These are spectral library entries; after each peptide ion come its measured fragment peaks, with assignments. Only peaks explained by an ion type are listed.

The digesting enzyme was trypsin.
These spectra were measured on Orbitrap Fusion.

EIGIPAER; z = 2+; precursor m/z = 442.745
mz 102.0549 intensity 0.021 a1
mz 141.1021 intensity 0.012 int PA-CO
mz 169.0971 intensity 0.015 int PA
mz 175.1187 intensity 0.123 y1
mz 215.1386 intensity 0.293 a2
mz 225.1230 intensity 0.088 b2-H2O
mz 236.6290 intensity 0.124 y4^2
mz 243.1337 intensity 0.037 b2
mz 282.1445 intensity 0.055 b3-H2O
mz 298.1399 intensity 0.022 int PAE
mz 300.1551 intensity 0.067 b3
mz 375.1982 intensity 0.025 y3
mz 454.2403 intensity 0.011 y4-H2O
mz 455.2238 intensity 0.066 y4-NH3
mz 472.2501 intensity 1.000 y4
mz 585.3301 intensity 0.018 y5
mz 642.3547 intensity 0.335 y6
Confidence in the match: firm, 99%

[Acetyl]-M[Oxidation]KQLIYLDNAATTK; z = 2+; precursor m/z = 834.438
mz 147.1126 intensity 0.095 y1
mz 248.1592 intensity 0.155 y2
mz 349.2077 intensity 0.183 y3
mz 605.3260 intensity 0.266 y6
mz 720.3514 intensity 0.273 y7
mz 996.4984 intensity 0.968 y9
mz 1109.5851 intensity 0.359 y10
mz 1222.6666 intensity 1.000 y11
mz 1333.6968 intensity 0.203 y12-NH3
mz 1350.7234 intensity 0.335 y12
Confidence in the match: firm, 98%

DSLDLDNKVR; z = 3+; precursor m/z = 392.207
mz 158.0923 intensity 0.056 y1-NH3
mz 175.0710 intensity 0.748 a2
mz 175.1186 intensity 0.473 y1
mz 185.0549 intensity 0.063 b2-H2O
mz 203.0660 intensity 0.252 b2
mz 250.1538 intensity 0.103 y4-NH3^2
mz 258.6660 intensity 0.415 y4^2
mz 274.1872 intensity 0.312 y2
mz 298.1391 intensity 0.097 b3-H2O
mz 307.6690 intensity 0.034 y5-NH3^2
mz 316.1794 intensity 0.274 y5^2
mz 344.1451 intensity 0.040 int DLD
mz 364.2103 intensity 0.053 y6-NH3^2
mz 372.7216 intensity 0.656 y6^2
mz 402.2822 intensity 0.180 y3
mz 421.2305 intensity 0.073 y7-H2O^2
mz 421.7244 intensity 0.170 y7-NH3^2
mz 430.2348 intensity 0.877 y7^2
mz 477.7726 intensity 0.044 y8-H2O^2
mz 478.2701 intensity 0.048 y8-H2O^2+i
mz 486.7767 intensity 0.397 y8^2
mz 499.2971 intensity 0.100 y4-NH3
mz 516.3242 intensity 0.564 y4
mz 530.2908 intensity 0.074 y9^2
mz 614.3256 intensity 0.160 y5-NH3
mz 631.3506 intensity 1.000 y5
mz 744.4343 intensity 0.371 y6
mz 842.4437 intensity 0.050 y7-NH3
mz 859.4595 intensity 0.443 y7
Confidence in the match: firm, 99%

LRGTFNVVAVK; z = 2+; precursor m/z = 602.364
mz 120.0805 intensity 0.057 Imm-F
mz 129.1018 intensity 0.499 y1-H2O
mz 130.0859 intensity 0.277 y1-NH3
mz 143.1171 intensity 0.061 int VA-CO
mz 147.1123 intensity 0.699 y1
mz 171.1115 intensity 0.060 int VA
mz 186.1231 intensity 0.076 int NV-CO
mz 214.1177 intensity 0.030 int NV
mz 228.1710 intensity 0.076 y2-H2O
mz 246.1809 intensity 0.520 y2
mz 253.1664 intensity 0.070 b2-NH3
mz 270.1903 intensity 0.073 b2
mz 317.2182 intensity 0.419 y3
mz 336.6786 intensity 0.032 b6-NH3^2
mz 345.1905 intensity 0.098 b6^2
mz 386.2120 intensity 0.122 b7-NH3^2
mz 394.7244 intensity 0.408 b7^2
mz 416.2857 intensity 0.137 y4
mz 430.2504 intensity 0.125 y8-H2O^2
mz 430.7467 intensity 0.066 y8-NH3^2
mz 435.7472 intensity 0.122 b8-NH3^2
mz 444.2585 intensity 0.436 b8^2
mz 471.2673 intensity 0.129 b9-NH3^2
mz 479.7768 intensity 0.213 b9^2
mz 520.3100 intensity 0.038 b10-H2O^2
mz 593.3581 intensity 0.038 p-H2O^2
mz 593.8514 intensity 0.099 p-NH3^2
mz 689.3727 intensity 0.244 b6
mz 760.4455 intensity 0.129 a7
mz 788.4417 intensity 0.768 b7
mz 859.5075 intensity 0.181 y8-H2O
mz 887.5099 intensity 0.459 b8
mz 930.5517 intensity 0.190 a9
mz 934.5324 intensity 0.133 y9
mz 958.5461 intensity 1.000 b9
mz 1029.6169 intensity 0.216 a10
mz 1057.6145 intensity 0.513 b10
Confidence in the match: firm, 99%